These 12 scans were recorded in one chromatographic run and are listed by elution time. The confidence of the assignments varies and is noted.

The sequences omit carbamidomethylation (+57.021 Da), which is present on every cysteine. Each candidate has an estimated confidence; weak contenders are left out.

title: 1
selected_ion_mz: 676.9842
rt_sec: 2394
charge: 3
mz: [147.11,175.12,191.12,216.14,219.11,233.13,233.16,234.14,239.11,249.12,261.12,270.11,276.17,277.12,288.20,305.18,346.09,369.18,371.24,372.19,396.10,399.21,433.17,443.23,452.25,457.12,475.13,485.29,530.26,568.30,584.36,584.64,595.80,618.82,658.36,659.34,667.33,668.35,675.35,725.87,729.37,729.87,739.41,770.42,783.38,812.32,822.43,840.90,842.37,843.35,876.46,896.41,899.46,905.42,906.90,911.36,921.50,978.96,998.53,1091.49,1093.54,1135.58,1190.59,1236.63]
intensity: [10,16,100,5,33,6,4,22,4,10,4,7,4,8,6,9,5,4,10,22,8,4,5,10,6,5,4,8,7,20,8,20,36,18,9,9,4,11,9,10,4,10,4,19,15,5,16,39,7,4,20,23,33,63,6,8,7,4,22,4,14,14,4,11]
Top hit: AFEDDDVTHVEGEVNPVR as its M+1 isotope
Confidence: confident, 99%
Bond coverage: 14 of 17; Source protein: Obg-like ATPase 1 (PSYICH_LOCUS1625, A0A9P0G7E7)
What each peak is: 175.12 [y1]; 191.12 [a2]; 219.11 [b2]; 239.11 [internal TH]; 249.12 [internal FE-CO]; 277.12 [internal FE]; 346.09 [internal DDD]; 371.24 [y3]; 475.13 [internal EDDD]; 485.29 [y4]; 568.30 [y10²⁺]; 618.82 [y11²⁺]; 659.34 [y12-H2O²⁺]; 668.35 [y12²⁺]; 725.87 [y13²⁺]; 770.42 [y7]; 783.38 [y14²⁺]; 840.90 [y15²⁺]; 896.41 [y16-H2O²⁺]; 899.46 [y8]; 905.42 [y16²⁺]; 978.96 [y17²⁺]; 998.53 [y9]; 1135.58 [y10]; 1236.63 [y11]

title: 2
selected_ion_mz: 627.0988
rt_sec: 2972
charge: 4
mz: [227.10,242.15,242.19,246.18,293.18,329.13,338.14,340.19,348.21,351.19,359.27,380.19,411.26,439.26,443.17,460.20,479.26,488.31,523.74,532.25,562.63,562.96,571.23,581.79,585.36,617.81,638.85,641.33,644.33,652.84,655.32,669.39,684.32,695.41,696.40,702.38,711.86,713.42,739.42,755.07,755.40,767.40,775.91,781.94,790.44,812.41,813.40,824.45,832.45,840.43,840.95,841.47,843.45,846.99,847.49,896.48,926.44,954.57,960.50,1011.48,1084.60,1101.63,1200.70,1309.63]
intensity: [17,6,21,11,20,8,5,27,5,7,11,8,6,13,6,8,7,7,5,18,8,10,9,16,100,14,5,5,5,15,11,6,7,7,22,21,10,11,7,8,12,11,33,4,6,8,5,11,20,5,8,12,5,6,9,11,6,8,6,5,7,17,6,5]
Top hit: IKPACNQIELHVFLQQPELVK as its M+1 isotope
Confidence: confident, 99%
Bond coverage: 13 of 20; Source protein: NADP-dependent oxidoreductase domain-containing protein (PSYICH_LOCUS2771, A0A9P0CIH6)
What each peak is: 227.10 [internal PE]; 242.15 [internal QI]; 242.19 [b2]; 246.18 [y2]; 293.18 [y5²⁺]; 329.13 [internal PAC]; 340.19 [internal PEL]; 348.21 [y6-H2O²⁺]; 359.27 [y3]; 380.19 [internal ELH]; 439.26 [internal PELV]; 443.17 [internal PACN]; 479.26 [internal ELHV]; 488.31 [y4]; 571.23 [internal PACNQ]; 585.36 [y5]; 644.33 [b11-NH3²⁺]; 652.84 [b11²⁺]; 669.39 [y11²⁺]; 684.32 [internal PACNQI]; 695.41 [y6-H2O]; 696.40 [y6-NH3]; 702.38 [b12²⁺]; 713.42 [y6]; 755.07 [y19³⁺]; 755.40 [y19³⁺ M+1]; 767.40 [b13-NH3²⁺]; 775.91 [b13²⁺]; 781.94 [y13-NH3²⁺]; 790.44 [y13²⁺]; 812.41 [b7]; 824.45 [y7-NH3]; 832.45 [b14²⁺]; 841.47 [y7]; 846.99 [y14²⁺]; 847.49 [y14²⁺ M+1]; 896.48 [b15²⁺]; 954.57 [y8]; 960.50 [b16²⁺]; 1084.60 [y9-NH3]; 1101.63 [y9]; 1200.70 [y10]

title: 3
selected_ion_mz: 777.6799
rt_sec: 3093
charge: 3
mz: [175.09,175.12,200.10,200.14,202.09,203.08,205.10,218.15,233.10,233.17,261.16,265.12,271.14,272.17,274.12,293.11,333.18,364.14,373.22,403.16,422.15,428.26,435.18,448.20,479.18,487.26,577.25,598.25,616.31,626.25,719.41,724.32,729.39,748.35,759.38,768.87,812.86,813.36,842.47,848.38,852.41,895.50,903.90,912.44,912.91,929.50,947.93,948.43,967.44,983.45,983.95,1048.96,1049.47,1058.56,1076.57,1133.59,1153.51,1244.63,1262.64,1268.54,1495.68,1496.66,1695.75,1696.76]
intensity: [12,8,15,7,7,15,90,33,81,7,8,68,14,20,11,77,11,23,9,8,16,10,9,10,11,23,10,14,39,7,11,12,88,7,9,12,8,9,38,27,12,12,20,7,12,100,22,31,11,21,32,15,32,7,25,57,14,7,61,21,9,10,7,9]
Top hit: TMMAAQAENIDWDKFEDDAK as its M+2 isotope
Confidence: confident, 99%
Bond coverage: 15 of 19; Source protein: Uncharacterized protein (PSYICH_LOCUS10994, A0A9P0D3R4)
What each peak is: 200.14 [y2-H2O]; 205.10 [a2]; 218.15 [y2]; 233.10 [b2]; 271.14 [internal AAQ]; 274.12 [internal MAA]; 333.18 [y3]; 364.14 [b3]; 435.18 [b4]; 448.20 [y4]; 577.25 [y5]; 626.25 [y10-NH3²⁺]; 724.32 [y6]; 748.35 [y12²⁺]; 812.86 [y13²⁺]; 813.36 [y13²⁺ M+1]; 848.38 [y14²⁺]; 852.41 [y7]; 903.90 [y15-NH3²⁺]; 947.93 [y16²⁺]; 948.43 [y16²⁺ M+1]; 967.44 [y8]; 983.45 [y17²⁺]; 983.95 [y17²⁺ M+1]; 1048.96 [y18²⁺]; 1049.47 [y18²⁺ M+1]; 1153.51 [y9]; 1268.54 [y10]; 1495.68 [y12]; 1695.75 [y14]; 1696.76 [y14 M+1]

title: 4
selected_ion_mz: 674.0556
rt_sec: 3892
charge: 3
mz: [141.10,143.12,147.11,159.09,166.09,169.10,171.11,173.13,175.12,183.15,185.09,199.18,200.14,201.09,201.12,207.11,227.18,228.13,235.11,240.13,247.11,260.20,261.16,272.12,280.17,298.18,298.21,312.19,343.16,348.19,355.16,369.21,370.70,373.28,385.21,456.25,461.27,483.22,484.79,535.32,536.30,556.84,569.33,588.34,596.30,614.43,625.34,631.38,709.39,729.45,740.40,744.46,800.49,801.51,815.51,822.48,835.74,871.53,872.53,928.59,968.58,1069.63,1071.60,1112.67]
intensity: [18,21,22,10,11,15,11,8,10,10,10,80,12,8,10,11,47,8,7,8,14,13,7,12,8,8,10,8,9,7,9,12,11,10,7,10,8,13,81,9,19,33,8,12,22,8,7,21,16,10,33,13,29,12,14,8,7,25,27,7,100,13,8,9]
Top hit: IIAEAANGPLTPAADQILLK as its M+1 isotope
Confidence: confident, 99%
Bond coverage: 13 of 19; Source protein: glutamate dehydrogenase [NAD(P)(+)] (PSYICH_LOCUS13718, A0A9P0D849)
What each peak is: 141.10 [internal PA-CO]; 147.11 [y1]; 169.10 [internal PA]; 199.18 [a2]; 201.09 [internal AE]; 227.18 [b2]; 240.13 [internal PAA]; 260.20 [y2]; 272.12 [internal AEA]; 298.21 [b3]; 312.19 [internal PLT]; 343.16 [internal AEAA]; 355.16 [internal PAAD]; 369.21 [internal GPLT]; 373.28 [y3]; 385.21 [internal IAEA]; 483.22 [internal PAADQ]; 484.79 [y9²⁺]; 535.32 [y10²⁺]; 569.33 [b6]; 596.30 [internal PAADQI]; 614.43 [y5]; 631.38 [y12-H2O²⁺]; 729.45 [y6]; 740.40 [b8]; 800.49 [y7]; 871.53 [y8]; 872.53 [y8 M+1]; 968.58 [y9]; 1069.63 [y10]

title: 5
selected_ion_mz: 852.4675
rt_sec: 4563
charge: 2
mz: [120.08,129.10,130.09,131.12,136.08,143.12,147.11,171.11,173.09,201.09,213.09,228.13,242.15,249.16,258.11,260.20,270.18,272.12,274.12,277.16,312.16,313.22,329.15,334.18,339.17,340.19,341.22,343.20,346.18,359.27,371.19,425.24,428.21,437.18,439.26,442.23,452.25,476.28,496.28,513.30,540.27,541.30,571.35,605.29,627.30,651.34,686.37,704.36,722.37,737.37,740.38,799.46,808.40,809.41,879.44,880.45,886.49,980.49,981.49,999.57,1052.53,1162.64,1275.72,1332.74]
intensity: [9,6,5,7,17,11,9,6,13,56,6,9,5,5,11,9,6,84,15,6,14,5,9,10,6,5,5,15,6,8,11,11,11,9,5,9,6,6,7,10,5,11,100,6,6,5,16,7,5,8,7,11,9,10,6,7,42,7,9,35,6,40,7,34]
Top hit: AEAVGLYLSLDPDVLK as its M+1 isotope
Confidence: confident, 99%
Bond coverage: 13 of 15; Source protein: Dipeptidyl peptidase 3 (PSYICH_LOCUS7963, A0A9P0CVY9)
What each peak is: 129.10 [y1-H2O]; 130.09 [y1-NH3]; 136.08 [imm. Y]; 143.12 [internal AV-CO]; 147.11 [y1]; 171.11 [internal AV]; 173.09 [a2]; 201.09 [b2]; 213.09 [internal DP]; 228.13 [internal AVG]; 249.16 [internal LY-CO]; 260.20 [y2]; 270.18 [internal VGL]; 272.12 [b3]; 277.16 [internal LY]; 312.16 [internal PDV]; 334.18 [internal GLY]; 341.22 [internal AVGL]; 343.20 [a4]; 359.27 [y3]; 371.19 [b4]; 425.24 [internal PDVL]; 428.21 [b5]; 513.30 [a6]; 541.30 [b6]; 571.35 [y5]; 686.37 [y6]; 704.36 [b7]; 799.46 [y7]; 886.49 [y8]; 999.57 [y9]; 1162.64 [y10]; 1275.72 [y11]; 1332.74 [y12]

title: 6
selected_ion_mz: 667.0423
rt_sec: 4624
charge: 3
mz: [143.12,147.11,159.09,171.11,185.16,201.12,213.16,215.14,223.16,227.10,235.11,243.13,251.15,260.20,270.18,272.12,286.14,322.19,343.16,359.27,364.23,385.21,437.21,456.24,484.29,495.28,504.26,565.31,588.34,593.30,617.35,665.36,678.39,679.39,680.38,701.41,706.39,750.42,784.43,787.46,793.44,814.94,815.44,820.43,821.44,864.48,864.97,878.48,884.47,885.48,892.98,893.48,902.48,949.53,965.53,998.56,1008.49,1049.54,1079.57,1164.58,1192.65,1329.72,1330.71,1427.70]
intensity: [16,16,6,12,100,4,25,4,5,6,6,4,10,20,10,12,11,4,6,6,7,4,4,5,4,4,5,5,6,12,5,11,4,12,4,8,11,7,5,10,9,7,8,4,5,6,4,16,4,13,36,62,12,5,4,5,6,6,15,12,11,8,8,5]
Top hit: VIGVDLAHINTYLNDVLK as its M+2 isotope
Confidence: confident, 99%
Bond coverage: 13 of 17; Source protein: E3 UFM1-protein ligase 1 homolog (PSYICH_LOCUS14566, A0A9P0GMH9)
What each peak is: 143.12 [internal IG-CO]; 147.11 [y1]; 171.11 [internal IG]; 185.16 [a2]; 213.16 [b2]; 223.16 [internal HI-CO]; 251.15 [internal HI]; 260.20 [y2]; 270.18 [b3]; 272.12 [internal GVD]; 322.19 [internal LAH]; 343.16 [internal LND]; 359.27 [y3]; 385.21 [internal IGVD]; 437.21 [internal DLAH]; 588.34 [y5]; 665.36 [y11²⁺]; 814.94 [y14²⁺]; 864.48 [y7]; 884.47 [y16-NH3²⁺]; 892.98 [y16²⁺]; 893.48 [y16²⁺ M+1]; 949.53 [y17²⁺]; 965.53 [y8]; 1079.57 [y9]; 1192.65 [y10]; 1329.72 [y11]; 1330.71 [y11 M+1]

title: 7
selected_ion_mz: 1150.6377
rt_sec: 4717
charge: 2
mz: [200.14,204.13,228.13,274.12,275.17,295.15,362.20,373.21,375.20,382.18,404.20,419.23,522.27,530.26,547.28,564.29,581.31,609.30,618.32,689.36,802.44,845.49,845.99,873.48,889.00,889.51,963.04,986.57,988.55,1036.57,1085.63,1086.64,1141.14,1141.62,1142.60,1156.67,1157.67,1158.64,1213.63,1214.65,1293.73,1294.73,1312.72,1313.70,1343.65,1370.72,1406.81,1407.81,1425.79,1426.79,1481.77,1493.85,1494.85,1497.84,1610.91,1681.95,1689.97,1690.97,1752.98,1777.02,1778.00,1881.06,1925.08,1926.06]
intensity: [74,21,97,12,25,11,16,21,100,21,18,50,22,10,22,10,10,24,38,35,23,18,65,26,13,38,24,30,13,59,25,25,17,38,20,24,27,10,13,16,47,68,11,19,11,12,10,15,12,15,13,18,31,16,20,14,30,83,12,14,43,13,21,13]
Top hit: NIFFSPVSIHAVLALAAQGSAGK as its M+2 isotope
Confidence: confident, 99%
Bond coverage: 19 of 22; Source protein: Serpin domain-containing protein (PSYICH_LOCUS9422, A0A9P0D215)
What each peak is: 200.14 [a2]; 204.13 [y2]; 228.13 [b2]; 275.17 [y3]; 295.15 [internal FF]; 362.20 [y4]; 375.20 [b3]; 382.18 [internal FFS]; 419.23 [y5]; 522.27 [b4]; 530.26 [y6-NH3]; 547.28 [y6]; 581.31 [a5]; 609.30 [b5]; 618.32 [y7]; 689.36 [y8]; 802.44 [y9]; 845.49 [y18²⁺]; 845.99 [y18²⁺ M+1]; 873.48 [y10]; 889.00 [y19²⁺]; 889.51 [y19²⁺ M+1]; 986.57 [y11]; 1085.63 [y12]; 1086.64 [y12 M+1]; 1142.60 [b10]; 1156.67 [y13]; 1157.67 [y13 M+1]; 1213.63 [b11]; 1293.73 [y14]; 1294.73 [y14 M+1]; 1312.72 [b12]; 1406.81 [y15]; 1407.81 [y15 M+1]; 1425.79 [b13]; 1426.79 [b13 M+1]; 1493.85 [y16]; 1494.85 [y16 M+1]; 1689.97 [y18]; 1690.97 [y18 M+1]; 1777.02 [y19]

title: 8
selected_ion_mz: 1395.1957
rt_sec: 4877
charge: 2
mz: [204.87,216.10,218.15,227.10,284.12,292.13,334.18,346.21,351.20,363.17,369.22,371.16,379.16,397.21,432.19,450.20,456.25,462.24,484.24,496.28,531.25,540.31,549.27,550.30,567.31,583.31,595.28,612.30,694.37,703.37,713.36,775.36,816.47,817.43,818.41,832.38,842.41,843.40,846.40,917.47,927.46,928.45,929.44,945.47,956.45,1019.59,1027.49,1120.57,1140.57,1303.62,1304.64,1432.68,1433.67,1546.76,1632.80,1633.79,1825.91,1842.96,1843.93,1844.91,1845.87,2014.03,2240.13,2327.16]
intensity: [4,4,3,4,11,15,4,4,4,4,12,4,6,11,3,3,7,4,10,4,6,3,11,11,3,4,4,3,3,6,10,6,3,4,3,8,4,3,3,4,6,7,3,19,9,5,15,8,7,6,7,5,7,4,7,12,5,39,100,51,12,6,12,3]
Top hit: VAYQSPEGIPISLEYIANEYGFQAK as its M+2 isotope
Confidence: tentative, 50%
Competing matches: VAYQSPEGIPISLEYIAN[+0.9840]EYGFQAK as its M+1 isotope - tentative, 50%
Source protein: Uncharacterized protein (PSYICH_LOCUS4081, A0A9P0G5H0)
What each peak is (first sequence): 218.15 [y2]; 284.12 [internal PEG]; 334.18 [b3]; 346.21 [y3]; 363.17 [internal AYQ]; 371.16 [internal SPEG]; 379.16 [internal YQS]; 397.21 [internal PEGI]; 450.20 [internal AYQS]; 462.24 [b4]; 531.25 [b5-H2O]; 540.31 [internal PISLE]; 549.27 [b5]; 550.30 [y5]; 703.37 [internal PISLEY]; 713.36 [y6]; 775.36 [b7]; 832.38 [b8]; 842.41 [y7]; 917.47 [a9]; 927.46 [b9-H2O]; 945.47 [b9]; 956.45 [y8]; 1027.49 [y9]; 1140.57 [y10]; 1303.62 [y11]; 1304.64 [y11 M+1]; 1432.68 [y12]; 1433.67 [y12 M+1]; 1632.80 [y14]; 1633.79 [y14 M+1]; 1825.91 [y16-NH3]

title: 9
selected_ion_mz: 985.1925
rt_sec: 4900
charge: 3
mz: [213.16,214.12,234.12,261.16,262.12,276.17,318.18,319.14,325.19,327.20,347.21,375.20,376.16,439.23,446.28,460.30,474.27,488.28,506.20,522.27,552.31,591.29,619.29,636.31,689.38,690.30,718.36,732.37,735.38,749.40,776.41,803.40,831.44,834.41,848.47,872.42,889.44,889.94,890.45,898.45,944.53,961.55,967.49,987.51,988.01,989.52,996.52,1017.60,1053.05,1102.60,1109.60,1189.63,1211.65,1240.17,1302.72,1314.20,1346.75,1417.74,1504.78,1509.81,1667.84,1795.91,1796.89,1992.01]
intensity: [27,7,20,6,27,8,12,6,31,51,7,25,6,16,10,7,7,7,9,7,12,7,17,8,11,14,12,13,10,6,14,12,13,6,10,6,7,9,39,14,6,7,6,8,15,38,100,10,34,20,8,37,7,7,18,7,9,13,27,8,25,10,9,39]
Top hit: IVNFGGFLLPVQYSDLSIVNSHLYTR as its M+1 isotope
Confidence: confident, 99%
Bond coverage: 21 of 25; Source protein: Aminomethyltransferase (PSYICH_LOCUS4808, A0A9P0CNX5)
What each peak is: 213.16 [b2]; 214.12 [internal VN]; 234.12 [internal NF-CO]; 261.16 [internal FL]; 262.12 [internal NF]; 276.17 [y2]; 318.18 [internal GFL]; 319.14 [internal NFG]; 325.19 [internal PVQ]; 327.20 [b3]; 375.20 [internal GGFL]; 376.16 [internal NFGG]; 439.23 [y3]; 446.28 [a4]; 474.27 [b4]; 552.31 [y4]; 689.38 [y5]; 718.36 [b7-NH3]; 735.38 [b7]; 776.41 [y6]; 831.44 [b8-NH3]; 848.47 [b8]; 889.44 [y15-H2O²⁺]; 889.94 [y15-NH3²⁺]; 890.45 [y7]; 898.45 [y15²⁺]; 944.53 [b9-NH3]; 961.55 [b9]; 987.51 [y17-H2O²⁺]; 988.01 [y17-NH3²⁺]; 989.52 [y8]; 996.52 [y17²⁺]; 1053.05 [y18²⁺]; 1102.60 [y9]; 1109.60 [y19²⁺]; 1189.63 [y10]; 1211.65 [y21²⁺]; 1240.17 [y22²⁺]; 1302.72 [y11]; 1417.74 [y12]; 1504.78 [y13]; 1667.84 [y14]; 1795.91 [y15]; 1992.01 [y17]

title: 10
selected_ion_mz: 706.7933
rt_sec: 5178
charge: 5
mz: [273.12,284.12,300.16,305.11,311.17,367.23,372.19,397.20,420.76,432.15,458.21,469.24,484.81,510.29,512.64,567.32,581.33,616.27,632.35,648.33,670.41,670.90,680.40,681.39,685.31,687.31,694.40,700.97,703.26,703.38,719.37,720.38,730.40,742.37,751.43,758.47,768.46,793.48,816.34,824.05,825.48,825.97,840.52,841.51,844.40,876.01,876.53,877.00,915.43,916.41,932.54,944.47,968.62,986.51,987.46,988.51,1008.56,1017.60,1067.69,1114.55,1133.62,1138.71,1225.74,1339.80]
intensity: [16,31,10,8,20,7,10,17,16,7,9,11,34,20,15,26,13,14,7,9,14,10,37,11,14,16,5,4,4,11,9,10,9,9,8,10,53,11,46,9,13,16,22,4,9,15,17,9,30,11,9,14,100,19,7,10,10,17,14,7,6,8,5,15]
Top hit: ALAECAAEVAPDALIGIITNPVNSAVPIAAEVLKK as its M+1 isotope
Confidence: fairly confident, 90%
Bond coverage: 15 of 34; Source protein: Malate dehydrogenase, mitochondrial (PSYICH_LOCUS1346, A0A9P0CJV0)
What each peak is: 273.12 [internal NSA]; 284.12 [internal APD]; 300.16 [internal AEV]; 311.17 [internal NPV]; 372.19 [internal VNSA]; 432.15 [internal AECA]; 469.24 [internal PVNSA]; 484.81 [y9²⁺]; 510.29 [internal PDALI]; 512.64 [y15³⁺]; 567.32 [internal PDALIG]; 581.33 [internal PIAAEV]; 616.27 [b6]; 670.41 [y13²⁺]; 687.31 [b7]; 758.47 [y7]; 768.46 [y15²⁺]; 816.34 [b8]; 825.48 [y16²⁺]; 825.97 [y16²⁺ M+1]; 876.01 [y17²⁺]; 915.43 [b9]; 932.54 [y18²⁺]; 968.62 [y9]; 1017.60 [y20²⁺]; 1067.69 [y10]; 1138.71 [y11]; 1225.74 [y12]; 1339.80 [y13]

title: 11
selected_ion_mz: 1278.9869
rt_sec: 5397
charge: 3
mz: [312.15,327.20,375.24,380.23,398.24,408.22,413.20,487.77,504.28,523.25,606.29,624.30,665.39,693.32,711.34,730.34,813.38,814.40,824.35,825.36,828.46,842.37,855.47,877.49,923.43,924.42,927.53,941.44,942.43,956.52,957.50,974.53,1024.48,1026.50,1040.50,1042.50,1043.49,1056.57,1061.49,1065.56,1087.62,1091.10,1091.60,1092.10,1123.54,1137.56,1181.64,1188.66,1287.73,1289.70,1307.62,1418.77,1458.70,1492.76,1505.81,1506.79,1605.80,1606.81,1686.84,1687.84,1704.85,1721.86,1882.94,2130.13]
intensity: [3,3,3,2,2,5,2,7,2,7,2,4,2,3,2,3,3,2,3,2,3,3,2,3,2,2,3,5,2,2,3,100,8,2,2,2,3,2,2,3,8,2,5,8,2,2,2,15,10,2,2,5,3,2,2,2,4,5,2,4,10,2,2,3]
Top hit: NVIAGPLYVEDDTAFVPNPVDTSMVTLPPYIESIR as its M+2 isotope
Confidence: fairly confident, 95%
Competing matches: NVIAGPLYVEDDTAFVPN[+0.9840]PVDTSMVTLPPYIESIR as its M+1 isotope - doubtful, 5%
Bond coverage: 17 of 34; Source protein: Ryanodine receptor (PSYICH_LOCUS13587, A0A9P0D3I1)
What each peak is (first sequence): 312.15 [internal PVD]; 327.20 [b3]; 375.24 [y3]; 380.23 [b4-H2O]; 398.24 [b4]; 408.22 [internal VPNP]; 413.20 [internal PVDT]; 487.77 [y8²⁺]; 504.28 [y4]; 523.25 [internal PNPVD]; 624.30 [internal PNPVDT]; 665.39 [b7]; 828.46 [b8]; 927.53 [b9]; 956.52 [y8-H2O]; 957.50 [y8-NH3]; 974.53 [y8]; 1056.57 [b10]; 1087.62 [y9]; 1188.66 [y10]; 1287.73 [y11]; 1418.77 [y12]; 1458.70 [b14]; 1505.81 [y13]; 1605.80 [b15]; 1606.81 [b15 M+1]; 1686.84 [b16-H2O]; 1687.84 [b16-H2O M+1]; 1704.85 [b16]

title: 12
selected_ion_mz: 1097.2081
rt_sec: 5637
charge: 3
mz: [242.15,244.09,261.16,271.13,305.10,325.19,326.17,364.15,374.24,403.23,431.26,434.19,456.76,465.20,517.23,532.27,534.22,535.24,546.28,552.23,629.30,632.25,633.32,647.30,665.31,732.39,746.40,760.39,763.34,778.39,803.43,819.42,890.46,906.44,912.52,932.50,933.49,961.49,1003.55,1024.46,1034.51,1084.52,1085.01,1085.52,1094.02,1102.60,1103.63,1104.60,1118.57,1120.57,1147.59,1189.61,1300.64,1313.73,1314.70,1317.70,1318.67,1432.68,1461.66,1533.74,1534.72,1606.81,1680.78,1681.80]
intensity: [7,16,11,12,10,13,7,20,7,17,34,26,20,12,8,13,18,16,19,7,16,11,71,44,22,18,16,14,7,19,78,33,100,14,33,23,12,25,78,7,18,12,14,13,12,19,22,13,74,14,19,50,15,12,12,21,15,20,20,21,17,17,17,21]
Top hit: TDFTSILQQLGATTMFTN[+0.9840]QADLSGISDGGGLK as its M+1 isotope
Confidence: tentative, 60%
Competing matches: TDFTSILQQLGATTMFTNQ[+0.9840]ADLSGISDGGGLK as its M+1 isotope - doubtful, 25%
Source protein: Serpin domain-containing protein (PSYICH_LOCUS15020, A0A9P0GGI6)
What each peak is (first sequence): 242.15 [internal LQ]; 244.09 [internal N[+0.9840]Q]; 364.15 [b3]; 374.24 [y4]; 431.26 [y5]; 465.20 [b4]; 534.22 [b5-H2O]; 546.28 [y6]; 552.23 [b5]; 633.32 [y7]; 647.30 [b6-H2O]; 665.31 [b6]; 746.40 [y8]; 760.39 [b7-H2O]; 778.39 [b7]; 803.43 [y9]; 890.46 [y10]; 906.44 [b8]; 1003.55 [y11]; 1034.51 [b9]; 1118.57 [y12]; 1147.59 [b10]; 1189.61 [y13]; 1300.64 [y14-NH3]; 1432.68 [y15]; 1533.74 [y16]; 1680.78 [y17]

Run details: The sample analysed here came from Psylliodes chrysocephalus. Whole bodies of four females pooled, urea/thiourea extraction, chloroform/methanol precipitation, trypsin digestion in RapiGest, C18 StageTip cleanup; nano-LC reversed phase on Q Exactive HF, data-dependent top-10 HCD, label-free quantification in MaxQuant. Conditions of this sample: material: whole body, adult females (pool of 4). Protease: trypsin. Method used for fragmentation: HCD.